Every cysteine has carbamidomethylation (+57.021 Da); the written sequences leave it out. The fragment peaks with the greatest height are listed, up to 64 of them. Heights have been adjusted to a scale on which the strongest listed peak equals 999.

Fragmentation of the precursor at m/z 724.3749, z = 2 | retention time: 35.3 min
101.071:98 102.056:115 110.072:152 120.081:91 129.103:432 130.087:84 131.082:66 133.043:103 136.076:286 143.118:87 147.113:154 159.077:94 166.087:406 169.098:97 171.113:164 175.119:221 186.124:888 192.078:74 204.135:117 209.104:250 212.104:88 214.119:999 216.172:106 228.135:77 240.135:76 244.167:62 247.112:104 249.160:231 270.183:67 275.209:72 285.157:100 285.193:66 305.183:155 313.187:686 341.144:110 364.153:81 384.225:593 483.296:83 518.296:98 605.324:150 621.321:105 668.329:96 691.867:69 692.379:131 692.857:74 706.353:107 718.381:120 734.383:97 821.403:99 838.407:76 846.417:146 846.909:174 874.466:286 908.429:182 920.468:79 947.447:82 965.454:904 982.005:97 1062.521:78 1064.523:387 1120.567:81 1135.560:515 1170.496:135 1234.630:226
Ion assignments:
ion	m/z
imm(E)	102.056
y1-H2O	129.103
y1-NH3	130.087
internal-TG-CO	131.082
internal-VA-CO	143.118
y1	147.113
internal-TG	159.077
internal-VA	171.113
a2	186.124
y2	204.135
b2	214.119
internal-AVG	228.135
internal-VVA	270.183
a3	285.193
y3	305.183
b3	313.187
b4	384.225
b5	483.296
y6	518.296
y7	605.324
y9	821.403
y10	908.429
y11-H2O	947.447
y11	965.454
y12	1064.523
y13	1135.560
y14	1234.630
Putative peptide: NVVAVGSSESGGVTGK [almost certain]
Precursor mass error: +2.6 ppm
Explained intensity: 61%
Bond coverage: 11 of 15
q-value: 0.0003
From protein: subtilisin (Esi_0226_0040, D7FS20)
Protein positions: 629-644
Taxon: Ectocarpus siliculosus
Stretches of unproven order: N1-V2, S8-E9, G11-V13

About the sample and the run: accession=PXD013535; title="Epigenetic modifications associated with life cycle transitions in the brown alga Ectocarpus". Source species: Ectocarpus siliculosus. Conditions of this sample: strain: Ec32; material: histones from isolated nuclei; extract: acid-extracted histones, SDS-PAGE gel band, protease digest. Proteins were cut into peptides with trypsin. Fragmentation: HCD; instrument: Q Exactive HF-X.